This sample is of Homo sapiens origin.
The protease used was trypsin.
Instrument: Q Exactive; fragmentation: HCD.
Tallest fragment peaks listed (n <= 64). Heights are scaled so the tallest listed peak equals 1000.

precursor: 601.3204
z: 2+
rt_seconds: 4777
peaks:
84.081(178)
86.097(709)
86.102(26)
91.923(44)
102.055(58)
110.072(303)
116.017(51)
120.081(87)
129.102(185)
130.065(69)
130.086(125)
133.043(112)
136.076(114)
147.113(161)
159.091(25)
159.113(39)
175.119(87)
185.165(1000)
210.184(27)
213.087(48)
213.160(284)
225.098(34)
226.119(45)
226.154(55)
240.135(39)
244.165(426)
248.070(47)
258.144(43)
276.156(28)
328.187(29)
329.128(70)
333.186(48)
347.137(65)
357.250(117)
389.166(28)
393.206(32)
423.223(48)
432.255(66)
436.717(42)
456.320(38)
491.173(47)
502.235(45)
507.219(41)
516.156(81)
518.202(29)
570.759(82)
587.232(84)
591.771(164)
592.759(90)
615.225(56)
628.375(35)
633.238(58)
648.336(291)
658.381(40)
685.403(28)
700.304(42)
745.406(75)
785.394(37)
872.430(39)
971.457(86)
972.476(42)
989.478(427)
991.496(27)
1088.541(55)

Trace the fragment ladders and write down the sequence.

The precursor's neutral mass is 1200.626 Da, given m/z 601.3204 and charge 2+.

Starting from water plus a proton (19.018), the y series reads from the C-terminus:
y1 147.113: +128.095 = K
y2 244.165: +97.052 = P
y3 357.250: +113.085 = L/I
y4 456.320: +99.070 = V
y6 658.381: +202.061 = a gap that fits A + M, or D + S (order open)
y7 745.406: +87.025 = S
y9 989.478: +244.072 = a gap that fits D + E, or M(+15.99) + P (order open)
y10 1088.541: +99.063 = V
From: last y ion; to: whole peptide (MH+); difference: 113.09 = L/I

b ladder, starting at 1.007 for a proton, read from the N-terminus:
b2 213.160: +212.153 = a gap that fits L/I + V (order open)
b3 328.187: +115.027 = a mass that would fit D

Between the cleavages of b 328.187 and y 745.406, by the precursor mass: 129.05 = E

Result: LV[115.027]ES[202.061]VLPK, incomplete where a mass is shown. L stands for leucine or isoleucine, which have the same mass.

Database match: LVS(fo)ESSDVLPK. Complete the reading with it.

115.027: S(fo), 115.027 by calculation
202.061: SD, 202.059 by calculation
Whole peptide: calculated 1200.624 Da, measured 1200.626.

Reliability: probable, 90%
Peaks accounted for: 84.08 = imm K-NH3, 86.10 = imm L/I, 102.06 = imm E, 129.10 = y1-H2O, 130.09 = y1-NH3, 147.11 = y1, 185.17 = a2, 213.16 = b2, 226.15 = y2-H2O, 244.17 = y2, 328.19 = b3, 357.25 = y3, 389.17 = internal SSDV, 456.32 = y4, 658.38 = y6, 745.41 = y7, 989.48 = y9, 1088.54 = y10